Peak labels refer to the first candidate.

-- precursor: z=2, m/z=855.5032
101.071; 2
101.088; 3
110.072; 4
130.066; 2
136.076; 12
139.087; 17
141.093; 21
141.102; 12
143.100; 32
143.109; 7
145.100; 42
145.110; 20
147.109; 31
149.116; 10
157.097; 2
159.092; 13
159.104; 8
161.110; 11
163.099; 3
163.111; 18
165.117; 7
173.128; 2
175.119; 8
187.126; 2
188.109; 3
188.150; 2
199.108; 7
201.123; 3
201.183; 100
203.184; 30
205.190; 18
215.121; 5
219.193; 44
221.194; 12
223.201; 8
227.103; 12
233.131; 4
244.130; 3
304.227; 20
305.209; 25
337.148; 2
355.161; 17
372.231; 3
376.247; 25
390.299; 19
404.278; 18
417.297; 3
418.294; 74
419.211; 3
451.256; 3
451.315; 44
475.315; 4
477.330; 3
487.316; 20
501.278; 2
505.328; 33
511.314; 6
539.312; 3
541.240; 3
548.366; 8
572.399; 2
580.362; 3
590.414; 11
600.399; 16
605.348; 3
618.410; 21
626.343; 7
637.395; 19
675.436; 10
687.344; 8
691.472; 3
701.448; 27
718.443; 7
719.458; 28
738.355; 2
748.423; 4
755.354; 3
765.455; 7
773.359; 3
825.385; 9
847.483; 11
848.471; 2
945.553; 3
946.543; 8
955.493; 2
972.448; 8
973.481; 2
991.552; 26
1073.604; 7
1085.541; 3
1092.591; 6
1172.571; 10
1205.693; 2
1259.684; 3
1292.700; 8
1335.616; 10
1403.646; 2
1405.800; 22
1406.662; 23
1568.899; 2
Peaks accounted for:
ion	m/z
b1	418.294
y1	451.315
b2	505.328
b4	719.458
b4-H2O	701.448
y5	991.552
tag ion	305.209
b3	618.410
b2-H2O	487.316
y2	637.395
a1	390.299
int(PEQ)	355.161
b3-H2O	600.399
immonium W	159.092
a3	590.414
y8	1292.700
b7	1073.604
y3	765.455
y6	1092.591
y3-NH3	748.423
a2	477.330
b8	1259.684
b6	945.553
int(PEQW)	541.240
immonium Q	101.071
y7	1205.693
int(PEQ-H2O)	337.148
Rank 1: [+304.2054]-LSLTPEQWK[+304.2054]
Conf.: 99%
Mods: an iTRAQ 8-plex tag on the N-terminus and an iTRAQ 8-plex tag on K9; Precursor mass error: -3.2 ppm; Bond coverage: 7 of 8; Stretches of unproven order: P5-E6

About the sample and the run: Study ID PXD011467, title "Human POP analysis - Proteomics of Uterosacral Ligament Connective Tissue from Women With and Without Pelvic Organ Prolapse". The biological source of the sample is Homo sapiens. Sample details: material: uterosacral ligament connective tissue. Protein digestion was performed with trypsin. Instrument of acquisition: Q Exactive.